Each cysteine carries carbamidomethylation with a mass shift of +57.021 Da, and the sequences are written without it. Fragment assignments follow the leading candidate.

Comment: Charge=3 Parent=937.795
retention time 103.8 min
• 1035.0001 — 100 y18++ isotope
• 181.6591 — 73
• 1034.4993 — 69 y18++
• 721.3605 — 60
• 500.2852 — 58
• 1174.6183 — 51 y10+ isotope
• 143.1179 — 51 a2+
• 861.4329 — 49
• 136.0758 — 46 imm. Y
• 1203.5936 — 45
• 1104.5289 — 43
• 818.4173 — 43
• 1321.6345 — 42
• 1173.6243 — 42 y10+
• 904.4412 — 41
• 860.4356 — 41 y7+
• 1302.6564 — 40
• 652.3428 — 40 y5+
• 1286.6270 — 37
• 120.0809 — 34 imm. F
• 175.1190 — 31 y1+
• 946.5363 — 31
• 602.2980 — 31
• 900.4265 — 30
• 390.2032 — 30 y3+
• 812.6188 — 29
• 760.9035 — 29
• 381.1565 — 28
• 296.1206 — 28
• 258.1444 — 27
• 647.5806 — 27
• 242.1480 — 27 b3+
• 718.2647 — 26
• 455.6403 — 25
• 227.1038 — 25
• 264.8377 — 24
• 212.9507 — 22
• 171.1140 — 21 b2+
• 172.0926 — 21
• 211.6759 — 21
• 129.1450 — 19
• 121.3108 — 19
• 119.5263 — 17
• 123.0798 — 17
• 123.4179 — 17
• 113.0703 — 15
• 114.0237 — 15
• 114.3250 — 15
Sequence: GIASGGTTVNFGDYGIQALEHAYVTNR (good, 90%)
Modified residues: none
Intensity explained: 35%
Cleavages seen: 8 of 26
From protein: Large ribosomal subunit protein uL16 (rplP, P9WHD5)
Protein positions: 19-45
Organism: Mycobacterium tuberculosis
Observed mass: 2810.363 Da
Order taken from the database: G1-I2, S4-V9, N10-Q17, A18-E20, H21-A22, Y23-V24, T25-N26

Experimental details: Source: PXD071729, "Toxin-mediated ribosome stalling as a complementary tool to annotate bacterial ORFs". This sample is of Mycobacterium tuberculosis H37Rv origin. Enzyme: trypsin. MS/MS acquired on Orbitrap Eclipse.